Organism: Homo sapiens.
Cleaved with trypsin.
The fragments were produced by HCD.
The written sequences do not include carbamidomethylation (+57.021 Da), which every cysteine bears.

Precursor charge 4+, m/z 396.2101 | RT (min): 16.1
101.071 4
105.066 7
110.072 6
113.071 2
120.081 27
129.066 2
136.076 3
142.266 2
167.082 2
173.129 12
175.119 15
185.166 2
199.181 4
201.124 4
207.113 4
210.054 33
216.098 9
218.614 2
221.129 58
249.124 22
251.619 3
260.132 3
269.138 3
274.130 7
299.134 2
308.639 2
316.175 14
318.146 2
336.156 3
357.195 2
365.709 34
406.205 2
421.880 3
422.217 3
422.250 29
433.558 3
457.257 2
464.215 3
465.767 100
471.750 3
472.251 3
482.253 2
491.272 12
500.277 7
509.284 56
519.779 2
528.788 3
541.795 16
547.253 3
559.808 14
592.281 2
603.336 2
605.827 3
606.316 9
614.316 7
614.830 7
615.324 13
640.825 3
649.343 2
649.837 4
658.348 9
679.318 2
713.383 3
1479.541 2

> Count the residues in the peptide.
Peptide length = 13 residues.

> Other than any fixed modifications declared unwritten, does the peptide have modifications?
None to report.

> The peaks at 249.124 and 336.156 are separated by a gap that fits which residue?
With a residue mass of 87.032, serine (S) matches the gap of 87.032.

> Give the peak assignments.
m/z 175.119: y1
m/z 316.175: y4^2
m/z 365.709: y5^2
m/z 422.250: y6^2
m/z 465.767: y7^2
m/z 509.284: y8^2
m/z 559.808: y9^2
m/z 249.124: b2
m/z 336.156: b3
m/z 464.215: b4
m/z 614.316: y4-NH3
m/z 713.383: y5-NH3
m/z 357.195: y5-NH3^2
m/z 457.257: y7-NH3^2
m/z 500.277: y8-H2O^2
m/z 614.830: y10-H2O^2
m/z 615.324: y10-NH3^2
m/z 658.348: y11-H2O^2
m/z 318.146: b3-H2O
m/z 547.253: b5-H2O
m/z 221.129: a2
m/z 173.129: internal SL-CO
m/z 201.124: internal SL
m/z 216.098: internal SQ
m/z 101.071: Imm-Q
m/z 110.072: Imm-H
m/z 120.081: Imm-F
m/z 136.076: Imm-Y

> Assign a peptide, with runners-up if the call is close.
TFSQTSSLVYHRR
Match confidence: 99%
Also possible: none in contention

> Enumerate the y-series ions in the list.
y1, y4, y5, y6, y7, y8 and y9.

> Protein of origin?
Zinc finger protein 845 (ZNF845, Q96IR2), residues 475 to 487.

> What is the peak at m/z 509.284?
The annotation at m/z 509.284 is y8^2, which stands for the last 8 residues (SSLVYHRR), charge 2+.

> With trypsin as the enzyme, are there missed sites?
Uncut after R12; total 1.